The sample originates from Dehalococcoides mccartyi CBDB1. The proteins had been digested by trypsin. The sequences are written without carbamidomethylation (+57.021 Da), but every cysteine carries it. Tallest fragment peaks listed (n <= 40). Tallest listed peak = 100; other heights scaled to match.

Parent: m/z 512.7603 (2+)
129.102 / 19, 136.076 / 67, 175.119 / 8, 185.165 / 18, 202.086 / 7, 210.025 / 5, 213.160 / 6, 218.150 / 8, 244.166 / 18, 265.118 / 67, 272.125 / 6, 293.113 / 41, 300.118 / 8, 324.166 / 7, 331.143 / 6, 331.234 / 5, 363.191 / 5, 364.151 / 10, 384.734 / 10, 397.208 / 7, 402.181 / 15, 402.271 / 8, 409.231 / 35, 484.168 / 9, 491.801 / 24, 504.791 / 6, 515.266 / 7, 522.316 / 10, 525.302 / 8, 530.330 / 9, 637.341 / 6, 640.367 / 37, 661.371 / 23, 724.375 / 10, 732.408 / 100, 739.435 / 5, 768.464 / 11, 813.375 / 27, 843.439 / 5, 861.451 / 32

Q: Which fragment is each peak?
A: y2 (218.150); y3 (331.234); y4 (402.271); y5 (530.330); y6 (661.371); y7 (732.408); y8 (861.451); b2 (293.113); b3 (364.151); y1-18 (129.102); y8-18 (843.439); a2 (265.118); internal AMQ (331.143); internal AMQA (402.181); imm(Y) (136.076)

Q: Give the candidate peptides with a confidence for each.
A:
* YEAMQAIAK (prob. 0.99)

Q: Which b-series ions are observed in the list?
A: b2 and b3.

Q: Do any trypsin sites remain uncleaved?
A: None present.

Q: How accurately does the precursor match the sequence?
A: With a calculated m/z of 512.7602, the error comes to +0.1 ppm.